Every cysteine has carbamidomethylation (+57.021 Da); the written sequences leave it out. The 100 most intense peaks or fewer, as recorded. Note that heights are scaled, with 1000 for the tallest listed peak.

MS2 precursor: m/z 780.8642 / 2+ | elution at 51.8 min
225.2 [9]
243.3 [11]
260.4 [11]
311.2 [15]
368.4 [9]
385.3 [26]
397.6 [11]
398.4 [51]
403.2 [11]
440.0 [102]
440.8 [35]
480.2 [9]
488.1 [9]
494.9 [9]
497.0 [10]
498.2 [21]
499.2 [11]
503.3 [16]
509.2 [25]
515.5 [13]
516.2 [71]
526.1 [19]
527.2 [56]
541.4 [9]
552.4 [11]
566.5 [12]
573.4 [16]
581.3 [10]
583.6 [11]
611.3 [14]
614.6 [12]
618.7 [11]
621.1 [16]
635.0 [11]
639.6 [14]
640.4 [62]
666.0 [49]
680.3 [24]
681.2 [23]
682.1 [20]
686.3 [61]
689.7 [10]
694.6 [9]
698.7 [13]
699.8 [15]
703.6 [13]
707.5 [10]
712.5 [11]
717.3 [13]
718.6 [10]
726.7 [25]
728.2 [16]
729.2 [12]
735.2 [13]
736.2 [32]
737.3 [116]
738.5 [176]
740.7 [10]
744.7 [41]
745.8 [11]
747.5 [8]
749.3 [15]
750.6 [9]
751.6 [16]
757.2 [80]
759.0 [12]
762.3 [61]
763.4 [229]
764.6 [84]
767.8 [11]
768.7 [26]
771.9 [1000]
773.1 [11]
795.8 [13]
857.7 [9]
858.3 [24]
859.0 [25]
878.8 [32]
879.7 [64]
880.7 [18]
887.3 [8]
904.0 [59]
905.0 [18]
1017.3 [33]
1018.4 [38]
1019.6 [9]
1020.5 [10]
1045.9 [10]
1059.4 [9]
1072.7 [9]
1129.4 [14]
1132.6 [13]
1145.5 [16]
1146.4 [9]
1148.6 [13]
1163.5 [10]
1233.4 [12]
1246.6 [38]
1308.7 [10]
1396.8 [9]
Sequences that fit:
- QWNNCAFLESSAK[Label:13C(6)] (99%)
Mods: a heavy SILAC label on K13
Molecular formula: C61[13C]6H99N19O22S
Monoisotopic mass: 1559.7134 Da
Precursor mass error: +0.3 ppm
Protein: Ras-related protein Rap-1b (Rap1b, Q99JI6)
Residues: 137-149
Order taken from the database: Q1-W2, A6-F7, S10-K13
Peak assignments: 385.3 [y7-H2O^2], 398.4 [y4], 509.2 [y5-H2O], 527.2 [y5], 640.4 [y6], 686.3 [b5-NH3], 757.2 [b6-NH3], 771.9 [parent-H2O^2], 858.3 [y8], 1017.3 [b8-NH3], 1018.4 [y9], 1246.6 [y11]

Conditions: Sample from Mus musculus. Conditions of this sample: strain: TtT/GF; material: cultured cells; silac mix: vehicle (light) and SB431542 TGFβ receptor I inhibitor (heavy); fraction: fraction 9. Protease: trypsin. The measurements were made on LTQ Orbitrap. Fragment m/z values are accurate only to about 0.5.